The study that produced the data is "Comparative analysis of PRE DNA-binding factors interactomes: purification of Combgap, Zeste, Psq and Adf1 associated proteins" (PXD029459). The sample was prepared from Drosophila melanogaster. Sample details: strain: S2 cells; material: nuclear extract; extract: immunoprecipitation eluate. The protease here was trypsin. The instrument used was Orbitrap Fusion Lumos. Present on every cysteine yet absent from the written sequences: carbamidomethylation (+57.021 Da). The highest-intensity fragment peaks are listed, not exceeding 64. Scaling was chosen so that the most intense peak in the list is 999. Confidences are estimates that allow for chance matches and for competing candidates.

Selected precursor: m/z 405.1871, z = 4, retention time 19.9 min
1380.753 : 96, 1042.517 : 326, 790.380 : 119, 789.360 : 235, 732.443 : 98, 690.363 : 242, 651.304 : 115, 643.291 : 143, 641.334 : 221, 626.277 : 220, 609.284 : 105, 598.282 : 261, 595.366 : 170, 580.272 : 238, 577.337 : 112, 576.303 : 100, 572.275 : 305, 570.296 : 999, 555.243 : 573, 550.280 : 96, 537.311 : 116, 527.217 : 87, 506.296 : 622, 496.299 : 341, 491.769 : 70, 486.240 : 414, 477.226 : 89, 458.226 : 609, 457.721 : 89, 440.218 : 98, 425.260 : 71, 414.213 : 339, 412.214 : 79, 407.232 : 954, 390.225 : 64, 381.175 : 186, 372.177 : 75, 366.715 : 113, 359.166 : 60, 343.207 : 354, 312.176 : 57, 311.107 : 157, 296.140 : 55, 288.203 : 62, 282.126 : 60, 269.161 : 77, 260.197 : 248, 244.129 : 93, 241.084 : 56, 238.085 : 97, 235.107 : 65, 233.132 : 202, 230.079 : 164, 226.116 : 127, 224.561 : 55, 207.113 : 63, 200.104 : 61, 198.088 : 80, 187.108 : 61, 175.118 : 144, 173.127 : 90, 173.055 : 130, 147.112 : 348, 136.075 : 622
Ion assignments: 136.075 (imm Y) | 496.299 (y4) | 595.366 (y5) | 175.118 (y1) | 366.715 (y6(2+)) | 425.260 (y3) | 491.769 (y8(2+)) | 200.104 (b2) | 312.176 (y2)
Top candidate: AQECM[Oxidation]SYHVALHR (high)
Monoisotopic mass: 1616.7188 Da | Backbone bonds with an ion: 8 of 12 | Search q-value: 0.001 | Measured neutral mass: 1616.719 Da | Order not fixed by the main ion series: A1-Q2, E3-M5, S6-Y7
Looks chimeric with: KDVDNAYM[Oxidation]IK (3+), giving 147.112 (y1) | 244.129 (b2) | 260.197 (y2) | 407.232 (y3) | 458.226 (b4) | 570.296 (y4) | 641.334 (y5)